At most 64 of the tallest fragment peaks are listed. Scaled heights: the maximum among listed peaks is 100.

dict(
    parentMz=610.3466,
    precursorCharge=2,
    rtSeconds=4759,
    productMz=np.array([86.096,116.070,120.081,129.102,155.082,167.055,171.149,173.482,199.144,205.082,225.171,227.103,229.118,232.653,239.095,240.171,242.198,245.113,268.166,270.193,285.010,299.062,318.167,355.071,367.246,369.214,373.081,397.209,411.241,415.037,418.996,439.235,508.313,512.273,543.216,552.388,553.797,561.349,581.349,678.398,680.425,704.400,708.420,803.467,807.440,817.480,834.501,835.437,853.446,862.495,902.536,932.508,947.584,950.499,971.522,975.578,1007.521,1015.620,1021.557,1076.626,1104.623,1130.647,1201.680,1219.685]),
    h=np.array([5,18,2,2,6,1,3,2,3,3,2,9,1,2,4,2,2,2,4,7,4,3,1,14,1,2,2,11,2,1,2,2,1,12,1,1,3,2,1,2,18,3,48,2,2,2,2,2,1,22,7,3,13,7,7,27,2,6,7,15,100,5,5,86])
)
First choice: RLPPPFPGLEP - 99%
Modifications: none
Chemical formula: C59H90N14O14
Calculated monoisotopic mass: 1218.6761 Da
Precursor error: +2.1 ppm
Matched intensity: 78%
Bonds covered: 7 of 10
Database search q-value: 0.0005
Source protein: Sorting nexin-1 (SNX1, Q13596)
Protein positions: 13-23
Organism: Homo sapiens
Observed mass: 1218.679 Da
Ions assigned:
1104.623: b10
1219.685: p
708.420: b6
975.578: b9
862.495: b8
680.425: a6
116.070: y1
1076.626: a10
947.584: a9
512.273: y5
397.209: y4-H2O
227.103: y2-H2O
270.193: b2
950.499: y9
155.082: PG internal
86.096: immonium L/I
268.166: PGL internal
561.349: b5
834.501: a8
245.113: y2
120.081: immonium F
242.198: a2
439.235: PPPF internal
835.437: y8-H2O
853.446: y8
367.246: b3

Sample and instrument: Taxonomy: Homo sapiens. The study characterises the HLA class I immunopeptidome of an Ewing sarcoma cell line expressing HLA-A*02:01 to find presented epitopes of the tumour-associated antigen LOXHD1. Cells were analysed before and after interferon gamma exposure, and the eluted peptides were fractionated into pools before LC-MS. Sample preparation did not include digestion with a protease. The mass spectrometer was Orbitrap Fusion.